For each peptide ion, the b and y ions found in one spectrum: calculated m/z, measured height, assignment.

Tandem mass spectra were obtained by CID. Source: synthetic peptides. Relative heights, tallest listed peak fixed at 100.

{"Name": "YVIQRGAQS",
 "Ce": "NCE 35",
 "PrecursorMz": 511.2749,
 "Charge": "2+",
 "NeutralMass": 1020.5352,
 "x": [234.108, 263.139, 305.146, 330.695, 362.167, 376.223, 380.209, 394.724, 429.743, 458.754, 504.282, 518.268, 646.327, 660.383, 717.404, 759.411, 788.441, 916.500],
 "i": [5, 33, 2, 2, 4, 9, 31, 6, 2, 100, 6, 8, 27, 16, 4, 96, 28, 2],
 "ion": ["y2", "b2", "y3", "b5 2+", "y4", "b3", "y7 2+", "b7 2+", "y8 2+", "b8 2+", "b4", "y5", "y6", "b5", "b6", "y7", "b7", "b8"]}

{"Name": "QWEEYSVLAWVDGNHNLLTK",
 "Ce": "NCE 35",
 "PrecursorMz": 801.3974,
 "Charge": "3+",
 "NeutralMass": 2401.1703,
 "x": [248.160, 315.145, 361.245, 363.219, 444.188, 448.751, 474.329, 506.265, 555.799, 573.230, 588.372, 648.838, 684.357, 725.430, 740.899, 790.433, 833.949, 839.473, 896.495, 915.481, 980.002, 1011.522, 1035.478, 1044.523, 1106.515, 1110.590, 1128.540, 1137.563, 1296.670, 1367.707],
 "i": [2, 3, 4, 2, 4, 18, 2, 9, 36, 1, 6, 33, 33, 5, 47, 40, 91, 2, 10, 100, 56, 19, 10, 59, 1, 18, 4, 3, 6, 2],
 "ion": ["y2", "b2", "y3", "y6 2+", "b3", "y8 2+", "y4", "y9 2+", "y10 2+", "b4", "y5", "y11 2+", "y12 2+", "y6", "y13 2+", "y14 2+", "y15 2+", "y7", "y8", "y16 2+", "y17 2+", "y9", "b8", "y18 2+", "b9", "y10", "b19 2+", "y19 2+", "y11", "y12"]}

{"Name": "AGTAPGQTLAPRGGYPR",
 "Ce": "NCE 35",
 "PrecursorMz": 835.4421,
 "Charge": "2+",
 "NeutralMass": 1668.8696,
 "x": [272.172, 301.151, 398.203, 435.235, 437.238, 455.225, 492.257, 493.780, 544.304, 549.278, 561.307, 583.283, 589.817, 608.333, 618.328, 636.844, 685.370, 705.379, 720.889, 771.413, 797.415, 799.924, 802.432, 868.452, 873.469, 965.505, 986.553, 1087.601, 1121.606, 1178.628, 1215.659, 1235.649, 1272.681, 1369.734, 1398.712, 1495.765],
 "i": [6, 2, 2, 3, 5, 4, 6, 4, 6, 20, 3, 3, 2, 5, 4, 4, 52, 2, 22, 100, 7, 14, 24, 4, 10, 1, 7, 8, 13, 3, 4, 4, 2, 3, 12, 4],
 "ion": ["y2", "b4", "b5", "y3", "y8 2+", "b6", "y4", "y9 2+", "y10 2+", "y5", "b12 2+", "b7", "b13 2+", "y11 2+", "b14 2+", "y12 2+", "y13 2+", "y6", "y14 2+", "y15 2+", "b9", "y16 2+", "y7", "b10", "y8", "b11", "y9", "y10", "b12", "b13", "y11", "b14", "y12", "y13", "b15", "b16"]}

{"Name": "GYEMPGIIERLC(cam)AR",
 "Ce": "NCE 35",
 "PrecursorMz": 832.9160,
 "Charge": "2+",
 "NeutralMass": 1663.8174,
 "x": [350.135, 406.187, 459.253, 515.795, 519.271, 544.306, 592.832, 635.249, 658.352, 675.372, 722.874, 745.860, 748.333, 804.414, 861.417, 917.499, 990.460, 1087.604, 1146.561, 1184.657, 1259.645, 1419.676, 1490.713],
 "i": [7, 3, 1, 1, 11, 2, 22, 1, 100, 12, 5, 1, 3, 6, 1, 2, 3, 1, 4, 7, 2, 2, 6],
 "ion": ["b3", "y3", "y7 2+", "y8 2+", "y4", "y9 2+", "y10 2+", "b6", "y11 2+", "y5", "y12 2+", "b13 2+", "b7", "y6", "b8", "y7", "b9", "y9", "b10", "y10", "b11", "b12", "b13"]}

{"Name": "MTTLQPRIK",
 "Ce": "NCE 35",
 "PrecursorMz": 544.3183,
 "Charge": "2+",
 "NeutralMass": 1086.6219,
 "x": [233.095, 260.197, 334.143, 377.750, 416.298, 428.274, 447.227, 478.798, 513.351, 575.286, 641.409, 754.493, 828.440, 855.541, 941.524, 956.589],
 "i": [7, 2, 5, 1, 3, 29, 7, 20, 100, 8, 40, 18, 4, 25, 7, 6],
 "ion": ["b2", "y2", "b3", "y6 2+", "y3", "y7 2+", "b4", "y8 2+", "y4", "b5", "y5", "y6", "b7", "y7", "b8", "y8"]}

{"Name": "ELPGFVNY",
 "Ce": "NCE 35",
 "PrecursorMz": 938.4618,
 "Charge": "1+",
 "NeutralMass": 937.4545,
 "x": [544.277, 643.345, 696.335, 757.388],
 "i": [2, 9, 100, 4],
 "ion": ["b5", "b6", "y6", "b7"]}

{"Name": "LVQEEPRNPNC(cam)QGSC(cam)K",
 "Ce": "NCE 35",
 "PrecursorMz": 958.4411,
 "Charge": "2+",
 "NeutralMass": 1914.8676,
 "x": [307.143, 394.175, 451.197, 470.261, 483.754, 579.255, 599.304, 610.767, 659.293, 669.317, 723.814, 739.286, 761.857, 788.336, 805.373, 852.457, 853.329, 885.388, 901.899, 950.382, 966.500, 1063.553, 1064.425, 1177.596, 1317.579, 1337.627, 1446.621, 1465.685, 1522.707, 1575.664, 1609.739],
 "i": [7, 9, 7, 9, 11, 9, 14, 5, 39, 25, 11, 14, 84, 11, 2, 43, 7, 5, 7, 39, 20, 5, 18, 27, 100, 11, 9, 23, 5, 7, 11],
 "ion": ["y2", "y3", "y4", "b4", "b8 2+", "y5", "b5", "y10 2+", "y11 2+", "b11 2+", "y12 2+", "y6", "b13 2+", "y13 2+", "b14 2+", "b7", "y7", "b15 2+", "y15 2+", "y8", "b8", "b9", "y9", "b10", "y11", "b11", "y12", "b12", "b13", "y13", "b14"]}

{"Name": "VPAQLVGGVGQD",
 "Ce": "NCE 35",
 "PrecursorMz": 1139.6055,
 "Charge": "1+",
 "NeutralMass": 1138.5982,
 "x": [396.224, 475.215, 509.308, 532.236, 608.377, 631.305, 665.398, 722.420, 744.389, 821.488, 872.447, 878.509, 943.484, 1006.568, 1040.537],
 "i": [2, 2, 35, 7, 44, 11, 11, 54, 11, 100, 9, 19, 8, 57, 9],
 "ion": ["b4", "y5", "b5", "y6", "b6", "y7", "b7", "b8", "y8", "b9", "y9", "b10", "y10", "b11", "y11"]}

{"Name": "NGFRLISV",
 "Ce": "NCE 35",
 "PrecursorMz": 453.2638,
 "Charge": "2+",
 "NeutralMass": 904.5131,
 "x": [172.072, 205.118, 318.202, 319.140, 351.208, 394.724, 396.242, 431.286, 475.241, 587.388, 588.325, 701.409, 734.456, 788.441, 791.477],
 "i": [3, 65, 3, 11, 4, 31, 4, 5, 4, 18, 13, 100, 9, 17, 3],
 "ion": ["b2", "y2", "y3", "b3", "b6 2+", "b7 2+", "y7 2+", "y4", "b4", "y5", "b5", "b6", "y6", "b7", "y7"]}

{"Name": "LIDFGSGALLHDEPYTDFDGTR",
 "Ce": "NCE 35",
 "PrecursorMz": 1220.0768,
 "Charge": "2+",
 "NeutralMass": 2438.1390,
 "x": [448.215, 489.271, 546.292, 595.283, 620.322, 633.324, 690.346, 710.310, 726.805, 733.370, 761.383, 783.347, 811.358, 839.889, 865.425, 874.467, 875.408, 903.918, 947.434, 974.421, 975.945, 987.551, 996.473, 1049.479, 1053.986, 1071.474, 1082.497, 1106.993, 1124.610, 1163.535, 1200.517, 1239.637, 1315.544, 1368.679, 1452.603, 1465.732, 1565.687, 1628.796, 1678.771, 1729.843, 1749.808, 1806.829, 1844.870, 1893.861, 1950.883, 1991.938],
 "i": [4, 2, 1, 48, 2, 2, 2, 10, 7, 4, 16, 6, 11, 3, 1, 20, 9, 4, 8, 8, 11, 10, 2, 100, 8, 100, 2, 22, 42, 9, 62, 36, 67, 52, 83, 4, 42, 9, 17, 2, 4, 4, 27, 2, 3, 4],
 "ion": ["y4", "b4", "b5", "y5", "b12 2+", "b6", "b7", "y6", "y12 2+", "b14 2+", "b8", "y13 2+", "y7", "y14 2+", "b16 2+", "b9", "y15 2+", "y16 2+", "y17 2+", "y8", "y18 2+", "b10", "b18 2+", "y19 2+", "b19 2+", "y9", "b20 2+", "y20 2+", "b11", "y21 2+", "y10", "b12", "y11", "b13", "y12", "b14", "y13", "b15", "y14", "b16", "y15", "y16", "b17", "y17", "y18", "b18"]}

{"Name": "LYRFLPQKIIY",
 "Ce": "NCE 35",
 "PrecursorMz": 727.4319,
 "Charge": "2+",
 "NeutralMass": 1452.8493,
 "x": [277.155, 295.165, 408.249, 433.256, 511.308, 523.811, 536.344, 580.324, 589.358, 664.403, 670.890, 693.408, 761.456, 790.461, 918.520, 1046.615, 1159.699],
 "i": [2, 6, 2, 4, 3, 11, 4, 100, 1, 1, 8, 58, 14, 1, 18, 17, 8],
 "ion": ["b2", "y2", "y3", "b3", "y8 2+", "b8 2+", "y4", "b4", "y9 2+", "y5", "y10 2+", "b5", "y6", "b6", "b7", "b8", "b9"]}